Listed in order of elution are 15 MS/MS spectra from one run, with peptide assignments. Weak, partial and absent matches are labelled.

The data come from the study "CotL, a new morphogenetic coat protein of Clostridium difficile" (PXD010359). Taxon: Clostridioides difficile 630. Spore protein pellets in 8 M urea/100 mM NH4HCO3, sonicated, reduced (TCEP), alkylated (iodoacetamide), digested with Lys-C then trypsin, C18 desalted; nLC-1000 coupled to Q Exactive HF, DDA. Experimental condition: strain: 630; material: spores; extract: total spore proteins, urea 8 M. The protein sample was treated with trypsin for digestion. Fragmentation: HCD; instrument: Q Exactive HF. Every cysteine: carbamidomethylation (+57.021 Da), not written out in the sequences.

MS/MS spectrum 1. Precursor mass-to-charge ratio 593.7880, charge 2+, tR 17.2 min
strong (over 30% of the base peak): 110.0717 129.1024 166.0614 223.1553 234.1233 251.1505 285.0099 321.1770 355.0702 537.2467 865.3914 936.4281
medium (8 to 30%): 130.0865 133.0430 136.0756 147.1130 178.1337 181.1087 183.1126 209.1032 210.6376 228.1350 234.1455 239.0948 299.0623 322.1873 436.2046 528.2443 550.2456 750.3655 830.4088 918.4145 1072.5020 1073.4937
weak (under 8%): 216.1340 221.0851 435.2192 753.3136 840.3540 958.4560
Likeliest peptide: IHADSLNN[Deamidated]SSK
Reliability: 0.90
Lower-ranked matches: IHADSLN[Deamidated]NSSK, 0.05
The doubt is over which residue is modified.
Modified residues: deamidation on N8; Calculated mass: 1185.5626 Da; Intensity explained: 67%; Cleavages seen: 9 of 10
Peaks accounted for under the best match:
- y1, 147.11
- y2, 234.15
- y3, 321.18
- y4, 436.20
- y5, 550.25
- y7, 750.37
- y8, 865.39
- y9, 936.43
- y10, 1073.49
- y10(2+), 537.25
- b2, 251.15
- b3, 322.19
- y1-18, 129.10
- y1-17, 130.09
- y2-18, 216.13
- y9-18, 918.41
- y10-18(2+), 528.24
- a2, 223.16
- internal HA-28, 181.11
- internal HA, 209.10
- internal LN, 228.14
- immonium H, 110.07

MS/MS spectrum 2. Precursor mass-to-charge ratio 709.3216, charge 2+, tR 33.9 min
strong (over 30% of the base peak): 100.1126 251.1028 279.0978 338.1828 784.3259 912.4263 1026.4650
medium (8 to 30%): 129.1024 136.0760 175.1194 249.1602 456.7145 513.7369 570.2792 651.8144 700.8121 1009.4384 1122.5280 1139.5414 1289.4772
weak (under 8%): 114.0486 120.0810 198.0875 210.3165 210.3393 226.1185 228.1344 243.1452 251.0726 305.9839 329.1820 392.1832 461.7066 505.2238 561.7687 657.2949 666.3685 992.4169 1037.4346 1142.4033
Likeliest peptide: DYINKN[Ammonia-loss]GYEYR
Reliability: 0.70
Lower-ranked matches: none close
Peaks accounted for:
- y1, 175.12
- y2, 338.18
- y6, 784.33
- y7, 912.43
- y7(2+), 456.71
- y8, 1026.47
- y8(2+), 513.74
- y9, 1139.54
- y9(2+), 570.28
- y10(2+), 651.81
- b2, 279.10
- b3, 392.18
- y8-17, 1009.44
- y8-17(2+), 505.22
- y9-17, 1122.53
- y9-17(2+), 561.77
- a2, 251.10
- parent-17(2+), 700.81
- internal KN[Ammonia-loss], 226.12
- internal IN, 228.13
- internal NK, 243.15
- immonium Y, 136.08

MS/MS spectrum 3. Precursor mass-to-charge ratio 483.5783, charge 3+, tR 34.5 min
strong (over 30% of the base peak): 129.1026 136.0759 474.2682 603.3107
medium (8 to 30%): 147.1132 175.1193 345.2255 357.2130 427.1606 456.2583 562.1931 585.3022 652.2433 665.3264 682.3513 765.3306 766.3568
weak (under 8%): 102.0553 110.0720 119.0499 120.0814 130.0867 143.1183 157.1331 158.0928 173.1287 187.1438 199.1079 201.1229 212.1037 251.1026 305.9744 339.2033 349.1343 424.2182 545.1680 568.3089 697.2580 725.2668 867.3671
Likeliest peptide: KIDPNNYEEGIR picked at isotope +1
Reliability: 0.99
Lower-ranked matches: none close
Modified residues: none; Calculated mass: 1446.7103 Da; Intensity explained: 63%; Cleavages seen: 7 of 11
Peaks accounted for:
- y1, 175.12
- y3, 345.23
- y4, 474.27
- y5, 603.31
- b3, 357.21
- b5, 568.31
- b6, 682.35
- y1-17, 158.09
- y4-18, 456.26
- y5-18, 585.30
- b3-18, 339.20
- b6-17, 665.33
- internal PN, 212.10
- immonium E, 102.06
- immonium Y, 136.08

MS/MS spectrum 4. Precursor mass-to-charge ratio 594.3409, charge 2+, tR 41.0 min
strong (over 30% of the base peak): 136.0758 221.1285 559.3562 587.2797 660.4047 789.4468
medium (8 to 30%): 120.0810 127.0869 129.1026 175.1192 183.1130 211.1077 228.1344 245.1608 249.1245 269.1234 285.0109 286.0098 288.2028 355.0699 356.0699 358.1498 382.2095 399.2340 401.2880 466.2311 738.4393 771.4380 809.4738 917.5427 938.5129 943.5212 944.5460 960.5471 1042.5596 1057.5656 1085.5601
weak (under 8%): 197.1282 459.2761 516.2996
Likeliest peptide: INK[Carbamyl]ETGTLIR
Reliability: 0.60
Lower-ranked matches: [Carbamyl]-INKETGTLIR, 0.30
The doubt is over which residue is modified.
Peaks accounted for under the best match:
- y1, 175.12
- y2, 288.20
- y3, 401.29
- y5, 559.36
- y6, 660.40
- y7, 789.45
- y8, 960.55
- b2, 228.13
- b3, 399.23
- y7-18, 771.44
- y8-17, 943.52
- y9-17, 1057.57
- b2-17, 211.11
- b3-17, 382.21

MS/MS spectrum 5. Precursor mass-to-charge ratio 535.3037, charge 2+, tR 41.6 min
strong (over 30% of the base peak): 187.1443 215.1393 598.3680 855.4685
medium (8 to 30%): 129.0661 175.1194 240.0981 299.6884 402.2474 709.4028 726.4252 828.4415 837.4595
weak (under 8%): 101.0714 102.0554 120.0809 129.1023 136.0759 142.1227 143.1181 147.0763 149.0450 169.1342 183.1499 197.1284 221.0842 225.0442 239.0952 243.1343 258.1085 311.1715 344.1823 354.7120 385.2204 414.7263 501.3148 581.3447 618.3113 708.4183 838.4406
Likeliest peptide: TLEQPVNIR
Reliability: 0.75
Lower-ranked matches: none close
Peaks accounted for:
- y1, 175.12
- y3, 402.25
- y4, 501.31
- y5, 598.37
- y5(2+), 299.69
- y6, 726.43
- y7, 855.47
- b2, 215.14
- b3, 344.18
- y3-17, 385.22
- y5-17, 581.34
- y6-17, 709.40
- y7-18, 837.46
- y7-17, 838.44
- b2-18, 197.13
- a2, 187.14
- internal EQ-18, 240.10
- internal LE, 243.13
- internal EQ, 258.11
- internal PVN, 311.17
- immonium Q, 101.07
- immonium E, 102.06

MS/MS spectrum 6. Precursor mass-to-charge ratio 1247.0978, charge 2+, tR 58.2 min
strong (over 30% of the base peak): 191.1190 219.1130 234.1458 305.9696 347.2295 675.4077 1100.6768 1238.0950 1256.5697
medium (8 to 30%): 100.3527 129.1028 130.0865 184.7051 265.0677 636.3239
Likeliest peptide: AFSNLGIEGHTESTGGGSDTNILSK picked at isotope +1
Reliability: 0.60
Lower-ranked matches: none close
Peaks accounted for:
- y2, 234.15
- y3, 347.23
- y6, 675.41
- b2, 219.11
- y1-18, 129.10
- y1-17, 130.09
- a2, 191.12
- parent-17(2+), 1238.10

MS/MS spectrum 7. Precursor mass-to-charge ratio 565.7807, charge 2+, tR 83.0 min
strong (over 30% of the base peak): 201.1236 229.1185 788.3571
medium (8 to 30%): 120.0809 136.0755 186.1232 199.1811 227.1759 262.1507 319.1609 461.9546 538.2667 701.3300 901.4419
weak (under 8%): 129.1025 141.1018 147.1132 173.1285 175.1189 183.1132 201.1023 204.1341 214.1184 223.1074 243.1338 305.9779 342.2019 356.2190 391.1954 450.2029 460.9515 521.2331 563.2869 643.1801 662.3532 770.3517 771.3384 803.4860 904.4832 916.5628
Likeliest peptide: DLISYFESR picked at isotope +1
Reliability: 0.99
Lower-ranked matches: none close
Modified residues: none; Calculated mass: 1128.5451 Da; Intensity explained: 79%; Cleavages seen: 7 of 8
Peaks accounted for:
- y1, 175.12
- y2, 262.15
- y3, 391.20
- y4, 538.27
- y5, 701.33
- y6, 788.36
- y7, 901.44
- b2, 229.12
- b3, 342.20
- y4-17, 521.23
- y6-18, 770.35
- y6-17, 771.34
- a2, 201.12
- internal LI-28, 199.18
- internal LI, 227.18
- immonium F, 120.08
- immonium Y, 136.08

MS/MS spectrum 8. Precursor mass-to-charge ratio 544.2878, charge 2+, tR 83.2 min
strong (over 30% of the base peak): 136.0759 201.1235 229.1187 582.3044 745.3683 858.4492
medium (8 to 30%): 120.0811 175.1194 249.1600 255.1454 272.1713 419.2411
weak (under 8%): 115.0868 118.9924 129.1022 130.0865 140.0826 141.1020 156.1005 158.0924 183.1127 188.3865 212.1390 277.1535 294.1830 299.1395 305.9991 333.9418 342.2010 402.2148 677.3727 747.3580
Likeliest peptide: DLLYYFPR picked at isotope +1
Reliability: 0.99
Lower-ranked matches: none close
Modified residues: none; Calculated mass: 1085.5546 Da; Intensity explained: 90%; Cleavages seen: 6 of 7
Peaks accounted for:
- y1, 175.12
- y2, 272.17
- y3, 419.24
- y4, 582.30
- y5, 745.37
- y6, 858.45
- b2, 229.12
- b3, 342.20
- y1-17, 158.09
- y2-17, 255.15
- y3-17, 402.21
- a2, 201.12
- internal LY-28, 249.16
- internal LY, 277.15
- immonium F, 120.08
- immonium Y, 136.08

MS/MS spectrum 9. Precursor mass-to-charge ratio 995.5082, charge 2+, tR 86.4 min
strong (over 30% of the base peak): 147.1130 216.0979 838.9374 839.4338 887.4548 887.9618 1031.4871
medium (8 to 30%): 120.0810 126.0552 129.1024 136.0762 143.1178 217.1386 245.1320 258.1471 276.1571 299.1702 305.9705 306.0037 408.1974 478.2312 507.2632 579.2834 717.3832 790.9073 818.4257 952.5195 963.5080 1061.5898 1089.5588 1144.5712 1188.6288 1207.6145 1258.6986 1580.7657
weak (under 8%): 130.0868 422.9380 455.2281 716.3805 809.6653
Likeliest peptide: TNPPPYLNEGTLLTAMEK picked at isotope +1
Reliability: 0.85
Lower-ranked matches: TNPPPYLN[Deamidated]EGTLLTAMEK, 0.05
Deamidation and a 13C precursor both add about 1 Da.
Modified residues: none; Calculated mass: 1987.9925 Da; Intensity explained: 62%; Cleavages seen: 8 of 17
Peaks accounted for under the best match:
- y1, 147.11
- y2, 276.16
- y4, 478.23
- y5, 579.28
- y9, 963.51
- y15(2+), 838.94
- y16(2+), 887.45
- b2, 216.10
- b5, 507.26
- y1-18, 129.10
- y1-17, 130.09
- y2-18, 258.15
- internal PPPY, 455.23
- immonium Y, 136.08
- y15(2+) isotope, 839.43
- y16(2+) isotope, 887.96

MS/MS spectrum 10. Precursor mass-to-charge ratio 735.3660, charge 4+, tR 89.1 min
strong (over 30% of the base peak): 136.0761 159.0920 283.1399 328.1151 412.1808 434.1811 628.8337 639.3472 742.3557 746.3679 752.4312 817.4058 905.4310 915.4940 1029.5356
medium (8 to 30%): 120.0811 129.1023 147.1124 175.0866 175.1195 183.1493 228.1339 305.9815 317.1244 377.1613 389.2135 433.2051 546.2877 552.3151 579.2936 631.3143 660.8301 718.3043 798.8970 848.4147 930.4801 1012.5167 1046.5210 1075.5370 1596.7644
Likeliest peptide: EKVDRTDVDVYYIPANELAAELGNDK picked at isotope +1
Reliability: 0.75
Lower-ranked matches: EKVDRTDVDVYYIPAN[Deamidated]ELAAELGNDK, 0.10
Deamidation and a 13C precursor both add about 1 Da.
Peaks accounted for under the best match:
- y1, 147.11
- y4, 433.21
- y5, 546.29
- y7, 746.37
- y8, 817.41
- y9, 930.48
- b10(2+), 579.29
- b11(2+), 660.83
- b12(2+), 742.36
- b13(2+), 798.90
- y1-18, 129.10
- internal PAN, 283.14
- internal PANE, 412.18
- immonium Y, 136.08

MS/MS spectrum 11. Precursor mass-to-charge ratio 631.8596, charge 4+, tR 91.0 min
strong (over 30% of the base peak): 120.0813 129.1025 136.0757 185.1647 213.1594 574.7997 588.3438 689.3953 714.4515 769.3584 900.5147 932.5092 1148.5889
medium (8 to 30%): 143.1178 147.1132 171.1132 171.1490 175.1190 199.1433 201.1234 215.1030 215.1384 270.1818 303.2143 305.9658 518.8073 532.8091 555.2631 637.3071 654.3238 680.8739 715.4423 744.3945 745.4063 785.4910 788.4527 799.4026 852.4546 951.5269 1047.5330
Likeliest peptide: VIKDHSTIGIVVLTDGSVTGIDRK picked at isotope +1
Reliability: 0.99
Lower-ranked matches: none close
Modified residues: none; Calculated mass: 2522.4068 Da; Intensity explained: 60%; Cleavages seen: 12 of 23
Peaks accounted for:
- y1, 147.11
- y2, 303.21
- y5, 588.34
- y6, 689.40
- y7, 788.45
- y9, 932.51
- y10, 1047.53
- y11, 1148.59
- y11(2+), 574.80
- y13(2+), 680.87
- b2, 213.16
- b9, 951.53
- b10(2+), 532.81
- y1-18, 129.10
- a2, 185.16
- internal IG-28, 143.12
- internal IG, 171.11
- internal VV-28, 171.15
- internal VV, 199.14
- internal VT, 201.12
- internal TI, 215.14
- internal GIV, 270.18

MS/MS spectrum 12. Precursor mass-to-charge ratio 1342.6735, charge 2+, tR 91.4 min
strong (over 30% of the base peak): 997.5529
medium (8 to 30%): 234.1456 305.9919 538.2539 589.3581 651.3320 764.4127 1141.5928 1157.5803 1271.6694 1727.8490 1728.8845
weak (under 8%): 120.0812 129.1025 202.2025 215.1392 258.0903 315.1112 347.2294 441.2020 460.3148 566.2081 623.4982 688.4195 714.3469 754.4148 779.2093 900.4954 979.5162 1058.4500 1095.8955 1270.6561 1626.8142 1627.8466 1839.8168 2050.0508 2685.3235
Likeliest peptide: IEAQGPCSITGADIICPPDVEILSK picked at isotope +1
Reliability: 0.90
Lower-ranked matches: none close
Modified residues: only the fixed ones; Calculated mass: 2682.3245 Da; Intensity explained: 61%; Cleavages seen: 10 of 24
Peaks accounted for:
- y2, 234.15
- y3, 347.23
- y4, 460.31
- y5, 589.36
- y6, 688.42
- y8, 900.50
- y9, 997.55
- y10, 1157.58
- y11, 1270.66
- y15, 1626.81
- y1-18, 129.10
- a2, 215.14
- internal PC, 258.09
- internal GPC, 315.11
- internal PPDVEI, 651.33
- y11 isotope, 1271.67

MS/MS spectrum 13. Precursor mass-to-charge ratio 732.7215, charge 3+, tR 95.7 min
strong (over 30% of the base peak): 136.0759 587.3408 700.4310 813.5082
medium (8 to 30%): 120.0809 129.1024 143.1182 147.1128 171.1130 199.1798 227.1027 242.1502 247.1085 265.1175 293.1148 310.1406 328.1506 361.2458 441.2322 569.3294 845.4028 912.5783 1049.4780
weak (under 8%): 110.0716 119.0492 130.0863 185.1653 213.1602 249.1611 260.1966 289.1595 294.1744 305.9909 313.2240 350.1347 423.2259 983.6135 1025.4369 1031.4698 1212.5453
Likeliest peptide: GLAVEETYADYAVLIPETIK picked at isotope +1
Reliability: 0.99
Lower-ranked matches: none close
Modified residues: none; Calculated mass: 2194.1409 Da; Intensity explained: 89%; Cleavages seen: 11 of 19
Peaks accounted for:
- y1, 147.11
- y2, 260.20
- y3, 361.25
- y5, 587.34
- y5(2+), 294.17
- y6, 700.43
- y7, 813.51
- y8, 912.58
- y9, 983.61
- b2, 171.11
- b3, 242.15
- b10, 1049.48
- b11, 1212.55
- y1-18, 129.10
- y1-17, 130.09
- y5-18, 569.33
- b8-18, 845.40
- b10-18, 1031.47
- a2, 143.12
- internal VL-28, 185.17
- internal VL, 213.16
- internal PE, 227.10
- internal TY-18, 247.11
- internal TY, 265.12
- internal PET-18, 310.14
- internal PET, 328.15
- internal YAD, 350.13
- internal IPET, 441.23
- immonium Y, 136.08

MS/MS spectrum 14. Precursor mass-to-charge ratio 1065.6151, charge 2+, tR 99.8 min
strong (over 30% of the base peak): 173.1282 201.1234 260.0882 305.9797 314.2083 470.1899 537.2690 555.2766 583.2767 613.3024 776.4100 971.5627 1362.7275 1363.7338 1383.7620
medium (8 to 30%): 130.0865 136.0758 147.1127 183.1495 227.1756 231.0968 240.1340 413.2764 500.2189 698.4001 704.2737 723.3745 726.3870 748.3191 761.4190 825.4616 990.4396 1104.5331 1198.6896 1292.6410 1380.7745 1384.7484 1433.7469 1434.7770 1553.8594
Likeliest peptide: SIIVYGIGQNIPLCEILVK picked at isotope +1
Reliability: 0.90
Lower-ranked matches: none close
Modified residues: only the fixed ones; Calculated mass: 2128.1966 Da; Intensity explained: 41%; Cleavages seen: 9 of 18
Peaks accounted for:
- y1, 147.11
- y6, 761.42
- y8, 971.56
- y10, 1198.69
- y12, 1383.76
- y14, 1553.86
- b2, 201.12
- b3, 314.21
- b4, 413.28
- y1-17, 130.09
- a2, 173.13
- internal PLCE, 500.22
- internal PLCEI, 613.30
- internal PLCEIL, 726.39
- immonium Y, 136.08

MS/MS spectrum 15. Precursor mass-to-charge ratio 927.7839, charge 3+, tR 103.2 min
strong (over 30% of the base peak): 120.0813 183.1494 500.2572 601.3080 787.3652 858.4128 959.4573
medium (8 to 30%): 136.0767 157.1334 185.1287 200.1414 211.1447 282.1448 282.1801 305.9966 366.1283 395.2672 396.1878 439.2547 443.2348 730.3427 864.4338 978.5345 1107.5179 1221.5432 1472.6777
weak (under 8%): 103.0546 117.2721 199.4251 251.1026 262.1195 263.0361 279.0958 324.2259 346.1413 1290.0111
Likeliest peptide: IAPIIDYFNLM[Oxidation]SYDFTAGETGPNGR picked at isotope +3
Reliability: 0.85
Lower-ranked matches: none close
Modified residues: oxidation on M11; Calculated mass: 2777.3007 Da; Intensity explained: 81%; Cleavages seen: 11 of 24
Peaks accounted for:
- y4, 443.23
- y5, 500.26
- y6, 601.31
- y7, 730.34
- y8, 787.37
- y9, 858.41
- y10, 959.46
- y12, 1221.54
- b2, 185.13
- b3, 282.18
- b4, 395.27
- a2, 157.13
- internal PI-28, 183.15
- internal PI, 211.14
- internal SY, 251.10
- internal FN, 262.12
- internal DY, 279.10
- internal PII, 324.23
- internal SYD, 366.13
- internal PIID, 439.25
- immonium F, 120.08
- immonium Y, 136.08